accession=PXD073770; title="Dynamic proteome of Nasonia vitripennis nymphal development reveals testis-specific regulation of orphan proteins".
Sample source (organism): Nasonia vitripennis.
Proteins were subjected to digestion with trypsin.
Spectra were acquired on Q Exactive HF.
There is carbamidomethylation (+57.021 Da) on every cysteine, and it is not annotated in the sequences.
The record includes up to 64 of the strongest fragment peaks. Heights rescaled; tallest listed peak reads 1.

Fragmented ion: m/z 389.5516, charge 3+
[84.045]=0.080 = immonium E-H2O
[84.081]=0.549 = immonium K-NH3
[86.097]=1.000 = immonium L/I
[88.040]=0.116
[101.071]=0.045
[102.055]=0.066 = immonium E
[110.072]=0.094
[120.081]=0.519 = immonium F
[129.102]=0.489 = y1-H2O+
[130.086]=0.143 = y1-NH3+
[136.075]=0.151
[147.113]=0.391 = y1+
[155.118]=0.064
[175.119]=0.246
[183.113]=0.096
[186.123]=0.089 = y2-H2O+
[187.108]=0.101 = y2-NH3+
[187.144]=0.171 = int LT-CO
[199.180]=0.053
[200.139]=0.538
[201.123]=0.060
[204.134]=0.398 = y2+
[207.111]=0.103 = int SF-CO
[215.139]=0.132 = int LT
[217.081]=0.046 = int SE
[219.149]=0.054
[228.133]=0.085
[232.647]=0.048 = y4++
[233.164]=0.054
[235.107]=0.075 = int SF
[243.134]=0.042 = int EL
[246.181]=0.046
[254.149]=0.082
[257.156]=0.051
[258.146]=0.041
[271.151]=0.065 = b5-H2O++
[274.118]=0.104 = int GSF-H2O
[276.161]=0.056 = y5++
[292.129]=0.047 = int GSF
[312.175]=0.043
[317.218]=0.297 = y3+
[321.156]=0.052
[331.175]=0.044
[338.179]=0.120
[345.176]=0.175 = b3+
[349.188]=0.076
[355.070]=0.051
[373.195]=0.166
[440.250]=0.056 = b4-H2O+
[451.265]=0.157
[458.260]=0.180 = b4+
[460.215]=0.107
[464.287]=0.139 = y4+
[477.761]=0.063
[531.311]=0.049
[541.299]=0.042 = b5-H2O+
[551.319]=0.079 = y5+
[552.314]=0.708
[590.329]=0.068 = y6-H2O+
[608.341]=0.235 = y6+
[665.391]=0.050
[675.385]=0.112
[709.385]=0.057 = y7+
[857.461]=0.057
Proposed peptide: KSELTGSFLGK
Chance of being right: 99%
Modified residues: none; Calculated monoisotopic mass: 1165.6343 Da; Mass error: -1.1 ppm; Order taken from the database: K1-E3